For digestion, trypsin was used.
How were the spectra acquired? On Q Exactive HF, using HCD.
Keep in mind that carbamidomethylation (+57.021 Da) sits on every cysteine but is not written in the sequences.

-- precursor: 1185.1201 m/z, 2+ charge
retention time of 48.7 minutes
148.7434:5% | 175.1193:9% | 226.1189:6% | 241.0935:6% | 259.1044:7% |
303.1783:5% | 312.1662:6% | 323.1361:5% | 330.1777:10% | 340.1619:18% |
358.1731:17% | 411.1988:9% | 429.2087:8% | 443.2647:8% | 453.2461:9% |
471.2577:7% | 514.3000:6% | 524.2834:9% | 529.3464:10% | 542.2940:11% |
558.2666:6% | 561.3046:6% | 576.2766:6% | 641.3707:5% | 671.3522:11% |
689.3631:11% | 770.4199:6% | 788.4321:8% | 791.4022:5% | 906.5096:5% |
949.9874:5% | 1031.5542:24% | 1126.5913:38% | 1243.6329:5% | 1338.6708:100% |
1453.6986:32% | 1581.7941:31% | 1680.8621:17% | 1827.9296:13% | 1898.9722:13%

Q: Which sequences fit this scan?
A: GGGSVIAFVKDPDGYTFELIQR
Confidence in the match: high, 99%

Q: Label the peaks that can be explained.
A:
175.1193,y1+
303.1783,y2+
529.3464,y4+
906.5096,y7+
1126.5913,y9+
1338.6708,y11+
1453.6986,y12+
1581.7941,y13+
791.4022,y13++
1680.8621,y14+
1827.9296,y15+
1898.9722,y16+
949.9874,y16++
259.1044,b4+
358.1731,b5+
471.2577,b6+
542.2940,b7+
689.3631,b8+
788.4321,b9+
1031.5542,b11+
1243.6329,b13+
241.0935,b4-H2O+
340.1619,b5-H2O+
453.2461,b6-H2O+
524.2834,b7-H2O+
671.3522,b8-H2O+
770.4199,b9-H2O+
330.1777,a5+
443.2647,a6+
514.3000,a7+

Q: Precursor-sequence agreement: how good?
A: The theoretical value, m/z 1185.1104, yields a relative error of +8.2 ppm.

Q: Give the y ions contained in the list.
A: y1, y2, y4, y7, y9, y11, y12, y13, y14, y15 and y16.

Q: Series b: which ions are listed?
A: b4, b5, b6, b7, b8, b9, b11 and b13.

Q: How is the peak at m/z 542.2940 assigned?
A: The signal at m/z 542.2940 corresponds to b7+, namely the first 7 residues (GGGSVIA), charge 1+.